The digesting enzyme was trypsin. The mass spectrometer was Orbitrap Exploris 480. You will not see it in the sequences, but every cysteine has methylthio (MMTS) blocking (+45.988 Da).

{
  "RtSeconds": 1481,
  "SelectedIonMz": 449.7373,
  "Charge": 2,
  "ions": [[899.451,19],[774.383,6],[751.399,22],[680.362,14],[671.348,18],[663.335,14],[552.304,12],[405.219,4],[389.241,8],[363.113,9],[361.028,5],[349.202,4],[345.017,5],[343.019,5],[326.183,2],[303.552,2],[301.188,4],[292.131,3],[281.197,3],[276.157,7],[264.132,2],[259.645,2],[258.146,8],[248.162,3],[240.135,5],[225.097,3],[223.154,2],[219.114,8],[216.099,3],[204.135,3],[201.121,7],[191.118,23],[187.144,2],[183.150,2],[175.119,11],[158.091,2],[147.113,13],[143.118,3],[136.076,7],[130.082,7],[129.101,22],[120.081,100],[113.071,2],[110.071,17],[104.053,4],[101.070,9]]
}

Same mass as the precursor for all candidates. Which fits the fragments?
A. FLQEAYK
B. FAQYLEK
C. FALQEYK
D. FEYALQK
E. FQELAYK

Select B (FAQYLEK). The b and y ions that match come to 2 for A, 7 for B, 4 for C, 2 for D and 2 for E.

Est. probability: 0.99
Fragment ions: 147.113 y1, 276.157 y2, 389.241 y3, 552.304 y4, 680.362 y5, 751.399 y6, 219.114 b2, 129.101 y1-H2O, 258.146 y2-H2O, 663.335 y5-NH3, 191.118 a2, 264.132 int(QY-CO), 292.131 int(QY), 101.070 immonium Q, 120.081 immonium F, 136.076 immonium Y